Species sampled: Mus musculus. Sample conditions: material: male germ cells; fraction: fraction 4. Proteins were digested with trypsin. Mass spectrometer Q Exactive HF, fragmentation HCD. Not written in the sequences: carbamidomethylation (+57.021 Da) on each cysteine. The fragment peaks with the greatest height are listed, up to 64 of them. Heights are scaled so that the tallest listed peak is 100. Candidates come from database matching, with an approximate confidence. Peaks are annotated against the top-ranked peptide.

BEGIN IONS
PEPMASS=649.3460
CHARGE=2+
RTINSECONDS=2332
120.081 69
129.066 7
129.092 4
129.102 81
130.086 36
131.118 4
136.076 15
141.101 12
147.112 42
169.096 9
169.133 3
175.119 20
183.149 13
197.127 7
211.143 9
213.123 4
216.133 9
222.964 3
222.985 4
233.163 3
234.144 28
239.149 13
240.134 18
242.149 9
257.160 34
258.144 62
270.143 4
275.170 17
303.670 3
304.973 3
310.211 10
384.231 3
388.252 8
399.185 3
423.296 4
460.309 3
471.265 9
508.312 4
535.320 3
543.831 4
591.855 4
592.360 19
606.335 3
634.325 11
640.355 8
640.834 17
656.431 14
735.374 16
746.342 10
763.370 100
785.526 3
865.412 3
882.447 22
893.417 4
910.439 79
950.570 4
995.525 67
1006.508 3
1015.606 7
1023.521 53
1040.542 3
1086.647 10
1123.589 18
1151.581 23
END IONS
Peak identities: y1 (147.112), y2 (275.170), y3 (388.252), y4 (535.320), b3 (384.231), b4 (471.265), b5 (634.325), b6 (763.370), b7 (910.439), b8 (1023.521), b9 (1151.581), y1-H2O (129.102), y1-NH3 (130.086), y2-H2O (257.160), y2-NH3 (258.144), b2-NH3 (239.149), b6-NH3 (746.342), b7-NH3 (893.417), a5 (606.335), a6 (735.374), a7 (882.447), a8 (995.525), a9 (1123.589), prec-NH3^2 (640.834), int. LQ (242.149), immonium F (120.081), immonium Y (136.076)
Leading candidate: RVQSYEFLQK
Confidence in the match: 0.99
Competing matches: none
Mods: none | Calculated mass: 1296.6826 Da | Mass error: -4.0 ppm | Cleavages seen: 7 of 9 | Protein: DNA-directed RNA polymerase III subunit RPC5 (Polr3e, Q9CZT4) | Stretches of unproven order: R1-Q3